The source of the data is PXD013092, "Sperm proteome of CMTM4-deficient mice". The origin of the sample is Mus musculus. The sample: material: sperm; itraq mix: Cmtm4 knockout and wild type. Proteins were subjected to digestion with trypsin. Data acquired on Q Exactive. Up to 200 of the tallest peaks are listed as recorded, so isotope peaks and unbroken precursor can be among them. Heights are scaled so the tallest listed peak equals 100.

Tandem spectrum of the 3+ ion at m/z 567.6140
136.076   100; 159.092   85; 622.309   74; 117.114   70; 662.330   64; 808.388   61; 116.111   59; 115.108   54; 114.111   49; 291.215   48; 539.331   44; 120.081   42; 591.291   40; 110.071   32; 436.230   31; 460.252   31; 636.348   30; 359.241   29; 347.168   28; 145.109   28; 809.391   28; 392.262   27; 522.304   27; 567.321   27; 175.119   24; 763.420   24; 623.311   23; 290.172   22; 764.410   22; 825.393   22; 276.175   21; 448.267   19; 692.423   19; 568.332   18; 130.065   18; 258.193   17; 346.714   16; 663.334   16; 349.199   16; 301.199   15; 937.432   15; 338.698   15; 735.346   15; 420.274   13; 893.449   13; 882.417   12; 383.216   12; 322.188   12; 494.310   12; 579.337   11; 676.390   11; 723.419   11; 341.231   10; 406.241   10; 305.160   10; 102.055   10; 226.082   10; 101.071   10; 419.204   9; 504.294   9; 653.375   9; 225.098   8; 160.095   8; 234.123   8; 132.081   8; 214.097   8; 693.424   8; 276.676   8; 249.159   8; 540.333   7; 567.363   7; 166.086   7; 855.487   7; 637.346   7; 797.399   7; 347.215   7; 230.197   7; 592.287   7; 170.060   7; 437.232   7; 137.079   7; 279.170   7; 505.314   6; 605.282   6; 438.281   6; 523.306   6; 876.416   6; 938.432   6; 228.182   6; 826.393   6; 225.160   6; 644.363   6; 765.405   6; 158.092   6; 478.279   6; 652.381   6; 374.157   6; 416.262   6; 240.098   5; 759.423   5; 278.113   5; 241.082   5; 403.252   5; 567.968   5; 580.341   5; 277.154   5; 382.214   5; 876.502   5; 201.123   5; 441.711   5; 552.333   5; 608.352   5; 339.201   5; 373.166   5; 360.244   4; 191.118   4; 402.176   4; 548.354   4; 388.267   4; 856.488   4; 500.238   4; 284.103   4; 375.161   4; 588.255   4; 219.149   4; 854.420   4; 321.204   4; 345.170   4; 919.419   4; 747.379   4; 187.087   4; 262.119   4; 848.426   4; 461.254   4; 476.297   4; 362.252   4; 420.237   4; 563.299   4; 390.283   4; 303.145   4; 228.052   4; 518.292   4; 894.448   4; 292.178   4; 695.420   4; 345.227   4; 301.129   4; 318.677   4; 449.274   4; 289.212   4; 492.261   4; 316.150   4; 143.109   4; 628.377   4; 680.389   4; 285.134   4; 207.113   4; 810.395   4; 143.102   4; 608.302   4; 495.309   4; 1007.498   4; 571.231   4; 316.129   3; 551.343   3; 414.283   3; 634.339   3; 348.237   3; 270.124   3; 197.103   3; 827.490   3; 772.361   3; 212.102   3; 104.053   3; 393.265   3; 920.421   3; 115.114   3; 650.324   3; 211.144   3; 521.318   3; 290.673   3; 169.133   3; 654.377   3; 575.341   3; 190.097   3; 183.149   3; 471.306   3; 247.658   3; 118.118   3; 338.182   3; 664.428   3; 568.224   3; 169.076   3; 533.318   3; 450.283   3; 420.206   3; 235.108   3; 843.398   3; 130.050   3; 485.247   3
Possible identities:
- [+144.1021]-ITYNQEWWNFR [near certain]
Modifications: an iTRAQ 4-plex tag on the N-terminus; Elemental formula: C78[13C]3H109N20[15N]O20; Mass error: -1.6 ppm; Intensity explained: 48%; Cleavages seen: 10 of 10; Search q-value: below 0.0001; Taxon: Mus musculus
Peak assignments:
101.071: imm Q
102.055: imm E
114.111: reporter
115.108: reporter
115.114: reporter
116.111: reporter
117.114: reporter
118.118: reporter 13C
120.081: imm F
136.076: imm Y
137.079: imm Y 13C
145.109: cleaved tag
158.092: y1-NH3
159.092: imm W
160.095: imm W 13C
175.119: y1
230.197: a1
234.123: NF-CO internal
258.193: b1
262.119: NF internal
278.113: YN internal
301.129: WN internal
303.145: y4-NH3^2
305.160: y2-NH3
316.129: EW internal
322.188: y2
341.231: b2-H2O
345.170: WW-CO internal
359.241: b2
360.244: b2 13C
373.166: WW internal
419.204: y3-NH3
420.206: y3-NH3 13C
436.230: y3
437.232: y3 13C
494.310: a3
495.309: a3 13C
504.294: b3-H2O
522.304: b3
523.306: b3 13C
605.282: y4-NH3
608.352: a4
622.309: y4
623.311: y4 13C
636.348: b4
637.346: b4 13C
747.379: b5-NH3
764.410: b5
808.388: y5
809.391: y5 13C
810.395: y5 13C2
876.416: b6-NH3
893.449: b6
894.448: b6 13C
919.419: y6-H2O
920.421: y6-H2O 13C
937.432: y6
938.432: y6 13C